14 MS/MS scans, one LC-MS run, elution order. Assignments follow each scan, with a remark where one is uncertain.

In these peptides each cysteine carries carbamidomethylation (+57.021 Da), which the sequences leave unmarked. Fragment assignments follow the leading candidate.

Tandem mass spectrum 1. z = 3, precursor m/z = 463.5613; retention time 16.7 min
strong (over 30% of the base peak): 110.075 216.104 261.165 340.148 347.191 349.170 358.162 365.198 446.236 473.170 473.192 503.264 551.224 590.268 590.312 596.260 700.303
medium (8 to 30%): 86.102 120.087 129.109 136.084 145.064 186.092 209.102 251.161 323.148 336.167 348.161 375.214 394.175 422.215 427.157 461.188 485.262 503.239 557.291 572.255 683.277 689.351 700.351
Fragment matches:
| m/z | ion |
|---|---|
| 348.161 | b3-NH3 |
| 365.198 | b3 |
| 394.175 | y8-NH3²⁺ |
| 422.215 | b4 |
| 446.236 | y4 |
| 503.264 | y5 |
| 572.255 | y11-H2O²⁺ |
| 683.277 | b6-NH3 |
| 689.351 | y7 |
| 700.303 | b6 |
Assignment: NLHGYDVSGANNK
Est. probability: 90%

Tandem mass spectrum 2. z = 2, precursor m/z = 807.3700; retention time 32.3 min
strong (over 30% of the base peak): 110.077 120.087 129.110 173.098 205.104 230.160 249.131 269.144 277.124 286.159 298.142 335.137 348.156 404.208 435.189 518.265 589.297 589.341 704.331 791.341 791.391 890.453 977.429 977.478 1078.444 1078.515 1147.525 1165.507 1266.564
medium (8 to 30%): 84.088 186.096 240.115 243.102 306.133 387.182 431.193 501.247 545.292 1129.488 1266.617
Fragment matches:
| m/z | ion |
|---|---|
| 348.156 | b3 |
| 387.182 | y7-H2O²⁺ |
| 431.193 | b4-H2O |
| 501.247 | y4-NH3 |
| 518.265 | y4 |
| 589.297 | y5 |
| 704.331 | y6 |
| 977.478 | y9 |
| 1078.515 | y10 |
| 1147.525 | y11-H2O |
| 1266.617 | y12 |
Assignment: FEATSTSVSDANTQR
Est. probability: 90%

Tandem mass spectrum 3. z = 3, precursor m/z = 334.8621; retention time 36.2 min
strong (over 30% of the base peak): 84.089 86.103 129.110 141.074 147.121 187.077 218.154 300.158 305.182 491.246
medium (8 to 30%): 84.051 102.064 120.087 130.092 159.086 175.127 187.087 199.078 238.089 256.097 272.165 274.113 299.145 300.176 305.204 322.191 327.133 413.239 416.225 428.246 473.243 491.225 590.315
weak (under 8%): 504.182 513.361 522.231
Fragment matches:
| m/z | ion |
|---|---|
| 300.158 | b3 |
| 305.182 | y3 |
| 413.239 | b4 |
| 491.246 | y5 |
| 590.315 | y6 |
Assignment: GEILVGESAK
Est. probability: 90%

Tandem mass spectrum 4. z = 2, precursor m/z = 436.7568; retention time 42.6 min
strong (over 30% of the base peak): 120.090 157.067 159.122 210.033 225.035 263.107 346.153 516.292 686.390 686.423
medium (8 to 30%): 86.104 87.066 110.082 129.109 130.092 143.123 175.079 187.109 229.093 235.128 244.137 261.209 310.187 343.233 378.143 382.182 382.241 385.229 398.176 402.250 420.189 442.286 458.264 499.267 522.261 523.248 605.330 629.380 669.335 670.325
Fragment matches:
| m/z | ion |
|---|---|
| 187.109 | b2 |
| 229.093 | internal NGG |
| 385.229 | y4-NH3 |
| 402.250 | y4 |
| 499.267 | y5-NH3 |
| 516.292 | y5 |
| 629.380 | y6 |
| 686.390 | y7 |
Assignment: SVGLNGGLR
Est. probability: 99%

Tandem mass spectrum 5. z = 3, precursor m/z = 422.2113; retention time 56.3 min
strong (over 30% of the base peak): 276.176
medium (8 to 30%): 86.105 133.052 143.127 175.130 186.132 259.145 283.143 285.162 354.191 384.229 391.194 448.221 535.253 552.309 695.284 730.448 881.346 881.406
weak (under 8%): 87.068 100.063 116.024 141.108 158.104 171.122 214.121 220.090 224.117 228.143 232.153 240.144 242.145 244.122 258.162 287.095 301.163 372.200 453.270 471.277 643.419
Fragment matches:
| m/z | ion |
|---|---|
| 258.162 | y2-H2O |
| 259.145 | y2-NH3 |
| 285.162 | b3 |
| 384.229 | b4 |
| 391.194 | y3 |
| 448.221 | y4 |
| 535.253 | y5 |
| 695.284 | y6 |
Assignment: GLNVSVCSGDTR
Est. probability: 90%

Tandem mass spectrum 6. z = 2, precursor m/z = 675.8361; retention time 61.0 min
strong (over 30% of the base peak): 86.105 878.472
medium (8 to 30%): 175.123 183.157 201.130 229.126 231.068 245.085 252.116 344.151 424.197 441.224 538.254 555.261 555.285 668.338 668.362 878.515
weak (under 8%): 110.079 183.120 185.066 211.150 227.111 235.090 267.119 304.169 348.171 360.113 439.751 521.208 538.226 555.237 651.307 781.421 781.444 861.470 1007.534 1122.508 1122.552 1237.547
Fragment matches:
| m/z | ion |
|---|---|
| 344.151 | b3 |
| 424.197 | y3-NH3 |
| 439.751 | y7²⁺ |
| 441.224 | y3 |
| 555.261 | y4 |
| 668.338 | y5 |
| 781.421 | y6 |
| 861.470 | y7-NH3 |
| 878.472 | y7 |
| 1007.534 | y8 |
| 1122.552 | y9 |
Assignment: IDDEPILNHER
Est. probability: 99%

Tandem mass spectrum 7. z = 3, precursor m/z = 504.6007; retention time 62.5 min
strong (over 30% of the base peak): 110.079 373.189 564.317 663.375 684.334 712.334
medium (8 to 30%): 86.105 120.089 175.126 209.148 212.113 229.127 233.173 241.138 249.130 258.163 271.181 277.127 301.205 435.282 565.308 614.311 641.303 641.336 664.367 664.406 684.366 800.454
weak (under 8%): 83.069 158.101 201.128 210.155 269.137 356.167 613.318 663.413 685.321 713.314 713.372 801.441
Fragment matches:
| m/z | ion |
|---|---|
| 271.181 | y2-NH3 |
| 373.189 | b3 |
| 564.317 | y4 |
| 641.303 | b6 |
| 663.375 | y5 |
| 712.334 | b7 |
| 800.454 | y6 |
Assignment: TRDPNGAHVEFLR
Est. probability: 90%

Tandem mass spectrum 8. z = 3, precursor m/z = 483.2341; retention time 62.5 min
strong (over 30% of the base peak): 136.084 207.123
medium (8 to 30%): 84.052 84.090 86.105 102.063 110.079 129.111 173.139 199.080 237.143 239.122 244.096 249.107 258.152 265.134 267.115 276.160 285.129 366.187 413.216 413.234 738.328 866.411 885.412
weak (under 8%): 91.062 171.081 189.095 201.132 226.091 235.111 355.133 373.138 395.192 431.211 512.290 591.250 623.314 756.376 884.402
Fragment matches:
| m/z | ion |
|---|---|
| 235.111 | b2 |
| 258.152 | y2-H2O |
| 276.160 | y2 |
| 413.216 | y3 |
| 512.290 | y4 |
| 623.314 | y5-H2O |
| 866.411 | y7-H2O |
| 884.402 | y7 |
Assignment: AYESIENEVHEK
Est. probability: 90%

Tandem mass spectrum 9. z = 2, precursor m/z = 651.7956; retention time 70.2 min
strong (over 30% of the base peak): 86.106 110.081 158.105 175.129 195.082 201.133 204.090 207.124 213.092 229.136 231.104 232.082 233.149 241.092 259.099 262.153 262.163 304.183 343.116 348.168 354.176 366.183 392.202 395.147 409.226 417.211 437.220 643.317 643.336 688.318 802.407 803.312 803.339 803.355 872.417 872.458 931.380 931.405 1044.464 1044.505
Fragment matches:
| m/z | ion |
|---|---|
| 392.202 | y3-NH3 |
| 409.226 | y3 |
| 643.317 | y5 |
| 803.355 | y6 |
| 931.405 | y7 |
| 1044.505 | y8 |
Assignment: EEIQCAYYAR
Est. probability: 99%

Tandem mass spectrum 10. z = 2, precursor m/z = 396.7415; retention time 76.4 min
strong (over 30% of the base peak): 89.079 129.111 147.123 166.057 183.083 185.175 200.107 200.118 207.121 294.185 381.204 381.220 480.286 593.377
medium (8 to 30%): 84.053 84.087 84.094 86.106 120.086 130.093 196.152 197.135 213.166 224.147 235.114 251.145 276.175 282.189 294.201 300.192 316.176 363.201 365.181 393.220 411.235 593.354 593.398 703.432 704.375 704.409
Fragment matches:
| m/z | ion |
|---|---|
| 200.107 | b2 |
| 276.175 | y2-H2O |
| 294.185 | y2 |
| 381.220 | y3 |
| 480.286 | y4 |
| 593.377 | y5 |
| 703.432 | y6-H2O |
| 704.409 | y6-NH3 |
Assignment: AQLVSFK
Est. probability: 98%

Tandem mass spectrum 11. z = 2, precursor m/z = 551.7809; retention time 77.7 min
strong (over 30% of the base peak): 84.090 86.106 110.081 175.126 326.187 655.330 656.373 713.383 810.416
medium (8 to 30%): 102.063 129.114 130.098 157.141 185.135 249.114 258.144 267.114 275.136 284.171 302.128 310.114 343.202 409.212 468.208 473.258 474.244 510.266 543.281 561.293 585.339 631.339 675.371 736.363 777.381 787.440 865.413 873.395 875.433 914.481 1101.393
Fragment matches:
| m/z | ion |
|---|---|
| 129.114 | Imm-R |
| 326.187 | y3-NH3 |
| 343.202 | y3 |
| 474.244 | y4 |
| 777.381 | y7 |
Assignment: IDPGM[Oxidation]VMPAR
Est. probability: 80%
Competing matches: IDPGMVM[Oxidation]PAR - 10%

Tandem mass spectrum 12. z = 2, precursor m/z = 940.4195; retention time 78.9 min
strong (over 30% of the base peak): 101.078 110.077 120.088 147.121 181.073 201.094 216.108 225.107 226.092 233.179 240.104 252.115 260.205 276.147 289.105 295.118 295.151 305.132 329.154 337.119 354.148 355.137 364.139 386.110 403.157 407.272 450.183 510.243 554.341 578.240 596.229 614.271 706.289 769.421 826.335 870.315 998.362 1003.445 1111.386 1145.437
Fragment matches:
| m/z | ion |
|---|---|
| 407.272 | y3 |
| 554.341 | y4 |
| 769.421 | y6 |
Assignment: AEQNCQENHSQFFIK
Est. probability: 60%

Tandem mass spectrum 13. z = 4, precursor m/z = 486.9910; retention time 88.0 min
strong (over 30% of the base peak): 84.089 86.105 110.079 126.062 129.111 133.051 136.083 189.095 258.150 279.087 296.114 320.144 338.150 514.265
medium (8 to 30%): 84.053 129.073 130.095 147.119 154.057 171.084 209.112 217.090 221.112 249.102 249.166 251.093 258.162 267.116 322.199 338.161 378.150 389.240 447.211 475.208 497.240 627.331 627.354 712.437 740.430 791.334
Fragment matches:
| m/z | ion |
|---|---|
| 389.240 | y3 |
Assignment: SECYLTSQHEAHILEK
Est. probability: 60%

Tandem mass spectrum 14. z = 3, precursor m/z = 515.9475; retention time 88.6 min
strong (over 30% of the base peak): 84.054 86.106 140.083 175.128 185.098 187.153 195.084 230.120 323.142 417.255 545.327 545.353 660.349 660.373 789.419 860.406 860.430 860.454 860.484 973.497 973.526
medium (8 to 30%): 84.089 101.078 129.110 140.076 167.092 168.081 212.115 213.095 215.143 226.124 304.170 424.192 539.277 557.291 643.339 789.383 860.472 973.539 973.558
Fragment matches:
| m/z | ion |
|---|---|
| 643.339 | y5-NH3 |
| 660.373 | y5 |
| 789.419 | y6 |
| 860.454 | y7 |
| 973.526 | y8 |
Assignment: ETQTLIAEDELKR
Est. probability: 90%

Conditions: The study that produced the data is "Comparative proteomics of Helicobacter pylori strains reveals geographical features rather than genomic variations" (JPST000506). enzyme=trypsin.